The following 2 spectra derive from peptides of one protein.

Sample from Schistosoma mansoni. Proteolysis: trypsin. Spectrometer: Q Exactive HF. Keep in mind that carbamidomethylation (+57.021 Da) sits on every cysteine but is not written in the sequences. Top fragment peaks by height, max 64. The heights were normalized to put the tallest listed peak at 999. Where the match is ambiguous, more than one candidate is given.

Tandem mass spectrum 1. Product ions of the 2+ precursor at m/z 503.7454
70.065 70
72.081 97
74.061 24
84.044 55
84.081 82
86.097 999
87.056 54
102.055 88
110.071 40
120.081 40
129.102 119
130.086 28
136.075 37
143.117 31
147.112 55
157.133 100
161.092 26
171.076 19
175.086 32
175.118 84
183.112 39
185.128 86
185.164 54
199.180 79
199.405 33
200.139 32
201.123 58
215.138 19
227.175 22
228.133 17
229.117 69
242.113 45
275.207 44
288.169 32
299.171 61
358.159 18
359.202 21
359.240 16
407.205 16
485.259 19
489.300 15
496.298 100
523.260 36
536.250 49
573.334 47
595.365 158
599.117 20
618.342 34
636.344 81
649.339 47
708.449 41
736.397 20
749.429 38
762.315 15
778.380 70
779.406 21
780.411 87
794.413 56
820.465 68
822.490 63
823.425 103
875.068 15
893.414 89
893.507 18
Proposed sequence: IDELETMR (99%)
Interpreted peaks: 175.12 = y1; 407.21 = y3; 536.25 = y4; 649.34 = y5; 778.38 = y6; 893.41 = y7; 229.12 = b2; 358.16 = b3; 201.12 = a2; 74.06 = Imm-T; 84.04 = Imm-E-H2O; 86.10 = Imm-L/I; 102.06 = Imm-E
Probably mixed in: LANIVHLAR [z=2] - 185.13 = b2; 299.17 = b3; 359.24 = y3; 496.30 = y4; 595.37 = y5; 708.45 = y6; 822.49 = y7

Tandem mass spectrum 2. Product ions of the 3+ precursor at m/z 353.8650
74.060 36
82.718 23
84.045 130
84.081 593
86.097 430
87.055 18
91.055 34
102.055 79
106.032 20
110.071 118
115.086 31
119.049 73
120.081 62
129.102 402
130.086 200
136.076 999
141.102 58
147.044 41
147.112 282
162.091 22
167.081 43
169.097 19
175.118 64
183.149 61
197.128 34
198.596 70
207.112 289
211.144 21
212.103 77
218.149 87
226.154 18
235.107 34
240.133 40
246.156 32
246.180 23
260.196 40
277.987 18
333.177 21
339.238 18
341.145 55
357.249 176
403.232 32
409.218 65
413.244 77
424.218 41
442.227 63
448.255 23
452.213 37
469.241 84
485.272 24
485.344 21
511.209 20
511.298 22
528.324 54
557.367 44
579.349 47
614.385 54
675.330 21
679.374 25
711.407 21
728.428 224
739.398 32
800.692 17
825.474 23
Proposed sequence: YAPNEKPIK (99%)
Interpreted peaks: 147.11 = y1; 74.06 = y1(2+); 260.20 = y2; 357.25 = y3; 485.34 = y4; 614.39 = y5; 728.43 = y6; 825.47 = y7; 413.24 = y7(2+); 235.11 = b2; 129.10 = y1-H2O; 130.09 = y1-NH3; 339.24 = y3-H2O; 711.41 = y6-NH3; 207.11 = a2; 141.10 = int AP-CO; 169.10 = int AP; 183.15 = int PI-CO; 211.14 = int PI; 212.10 = int PN; 226.15 = int KP; 341.15 = int PNE; 469.24 = int PNEK; 679.37 = int PNEKPI; 84.05 = Imm-E-H2O; 84.08 = Imm-K-NH3; 86.10 = Imm-L/I; 87.06 = Imm-N; 102.06 = Imm-E; 136.08 = Imm-Y

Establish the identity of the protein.
Ubiquitin carboxyl-terminal hydrolase 7 (A0A3Q0KIU5).

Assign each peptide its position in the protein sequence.
IDELETMR (1187-1194), YAPNEKPIK (1401-1409).

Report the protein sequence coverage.
Residue count: 17 covered of 1412 total (1%).